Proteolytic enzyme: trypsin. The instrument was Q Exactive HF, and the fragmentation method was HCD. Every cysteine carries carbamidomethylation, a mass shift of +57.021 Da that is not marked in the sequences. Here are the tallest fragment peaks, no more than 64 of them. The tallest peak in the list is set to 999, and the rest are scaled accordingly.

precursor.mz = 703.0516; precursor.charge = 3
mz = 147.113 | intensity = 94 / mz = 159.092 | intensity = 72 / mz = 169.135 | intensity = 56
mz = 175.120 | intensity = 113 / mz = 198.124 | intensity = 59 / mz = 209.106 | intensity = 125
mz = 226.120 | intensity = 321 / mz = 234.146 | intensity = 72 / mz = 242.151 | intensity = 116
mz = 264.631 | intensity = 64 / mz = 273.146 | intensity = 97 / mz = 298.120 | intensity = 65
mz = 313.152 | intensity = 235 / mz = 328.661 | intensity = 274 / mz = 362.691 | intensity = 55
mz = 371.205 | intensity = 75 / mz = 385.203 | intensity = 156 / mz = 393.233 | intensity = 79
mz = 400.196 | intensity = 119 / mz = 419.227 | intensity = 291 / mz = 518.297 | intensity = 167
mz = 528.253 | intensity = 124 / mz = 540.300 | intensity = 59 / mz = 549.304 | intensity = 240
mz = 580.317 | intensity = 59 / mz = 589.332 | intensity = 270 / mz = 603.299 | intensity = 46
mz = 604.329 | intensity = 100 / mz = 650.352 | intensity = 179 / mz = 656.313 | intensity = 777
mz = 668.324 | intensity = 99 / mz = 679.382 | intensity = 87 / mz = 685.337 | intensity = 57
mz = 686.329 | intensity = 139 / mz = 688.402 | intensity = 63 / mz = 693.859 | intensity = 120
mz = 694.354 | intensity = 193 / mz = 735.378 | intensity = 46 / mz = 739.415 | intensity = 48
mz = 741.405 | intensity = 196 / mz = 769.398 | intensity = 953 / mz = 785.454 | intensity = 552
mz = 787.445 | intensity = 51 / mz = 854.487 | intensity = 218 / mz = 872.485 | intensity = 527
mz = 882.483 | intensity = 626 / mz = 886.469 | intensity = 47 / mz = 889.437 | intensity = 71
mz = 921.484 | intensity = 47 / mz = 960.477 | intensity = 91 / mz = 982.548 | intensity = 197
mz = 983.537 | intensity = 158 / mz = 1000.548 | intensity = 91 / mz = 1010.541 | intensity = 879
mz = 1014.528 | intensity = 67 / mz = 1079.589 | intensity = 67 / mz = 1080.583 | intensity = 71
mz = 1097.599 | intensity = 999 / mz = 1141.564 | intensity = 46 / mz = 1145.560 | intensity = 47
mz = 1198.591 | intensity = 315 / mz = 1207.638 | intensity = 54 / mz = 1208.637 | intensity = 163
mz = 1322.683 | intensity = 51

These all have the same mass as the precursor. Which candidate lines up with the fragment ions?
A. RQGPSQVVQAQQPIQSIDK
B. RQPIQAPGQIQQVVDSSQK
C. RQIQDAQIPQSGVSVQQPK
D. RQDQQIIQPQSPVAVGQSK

RQDQQIIQPQSPVAVGQSK, choice D. Matched b and y ions by option: 1 for A, 1 for B, 4 for C and 22 for D.

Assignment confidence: confident
Ion assignments: y1 (147.113); int. QP-CO (198.124); int. QP (226.120); y2 (234.146); int. QI (242.151); b4++ (264.631); int. PQS (313.152); b5++ (328.661); b6++ (385.203); y8++ (393.233); b3 (400.196); y4 (419.227); y5 (518.297); b4 (528.253); y11-H2O++ (540.300); y11++ (549.304); y6 (589.332); y12-H2O++ (604.329); b5 (656.313); y7 (688.402); a6 (741.405); b6 (769.398); y8 (785.454); a7 (854.487); y9 (872.485); b7 (882.483); a8 (982.548); y10 (1000.548); b8 (1010.541); y11-H2O (1079.589); y11-NH3 (1080.583); y11 (1097.599); y12-H2O (1207.638); y12-NH3 (1208.637); b11 (1322.683)